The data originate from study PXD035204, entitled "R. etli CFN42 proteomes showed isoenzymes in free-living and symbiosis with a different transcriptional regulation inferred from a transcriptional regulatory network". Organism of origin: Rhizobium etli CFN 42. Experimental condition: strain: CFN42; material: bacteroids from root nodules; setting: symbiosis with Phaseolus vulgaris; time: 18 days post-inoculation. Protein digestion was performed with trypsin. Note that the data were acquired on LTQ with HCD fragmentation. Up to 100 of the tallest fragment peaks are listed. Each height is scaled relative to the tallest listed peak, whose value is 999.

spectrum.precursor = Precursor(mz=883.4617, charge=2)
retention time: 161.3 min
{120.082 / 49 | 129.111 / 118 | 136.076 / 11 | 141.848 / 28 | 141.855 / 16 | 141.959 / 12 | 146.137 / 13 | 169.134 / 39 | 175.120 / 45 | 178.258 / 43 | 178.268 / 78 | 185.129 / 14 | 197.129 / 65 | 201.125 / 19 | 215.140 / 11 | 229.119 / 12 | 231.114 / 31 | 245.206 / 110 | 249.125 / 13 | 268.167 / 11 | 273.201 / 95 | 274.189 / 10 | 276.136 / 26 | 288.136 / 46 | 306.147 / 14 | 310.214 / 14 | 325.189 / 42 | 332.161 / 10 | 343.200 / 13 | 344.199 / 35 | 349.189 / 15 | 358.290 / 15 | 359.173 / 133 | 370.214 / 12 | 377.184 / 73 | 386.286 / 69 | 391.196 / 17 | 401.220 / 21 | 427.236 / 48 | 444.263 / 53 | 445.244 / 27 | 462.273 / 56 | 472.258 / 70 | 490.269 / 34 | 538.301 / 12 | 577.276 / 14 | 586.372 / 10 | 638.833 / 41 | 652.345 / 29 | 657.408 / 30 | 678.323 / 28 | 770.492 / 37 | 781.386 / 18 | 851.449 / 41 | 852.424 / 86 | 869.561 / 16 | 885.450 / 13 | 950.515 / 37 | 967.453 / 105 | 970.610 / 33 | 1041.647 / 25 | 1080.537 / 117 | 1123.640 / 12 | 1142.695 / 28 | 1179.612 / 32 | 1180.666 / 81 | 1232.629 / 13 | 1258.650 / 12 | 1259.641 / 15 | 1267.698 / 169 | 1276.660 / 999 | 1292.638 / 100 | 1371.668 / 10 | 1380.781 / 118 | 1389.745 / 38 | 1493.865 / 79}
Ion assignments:
y1 175.12
y2 274.19
y4 538.30
y5 652.35
y6 781.39
y7 852.42
y8 967.45
y9 1080.54
y10 1179.61
y11 1276.66
y11++ 638.83
y12 1389.75
b3 276.14
b4 377.18
b5 490.27
y11-H2O 1258.65
y11-NH3 1259.64
b4-H2O 359.17
b5-H2O 472.26
a4 349.19
a5 462.27
int. PV-CO 169.13
int. PV 197.13
int. TV 201.13
int. TL 215.14
int. ID 229.12
int. FT-H2O 231.11
int. FT 249.13
int. GFT-H2O 288.14
int. GFT 306.15
int. LPV 310.21
imm F 120.08
imm Y 136.08
ID: AGFTLPVIDAENYTVR (prob. 99%)
Chemical formula: C80H124N20O25
Precursor error: +2.4 ppm
Matched intensity: 56%
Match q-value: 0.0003
From protein: Probable SAM-dependent methyltransferase protein (RHE_CH03764, Q2K3S3)
Position in protein: 184-199
Precursor neutral mass: 1764.909 Da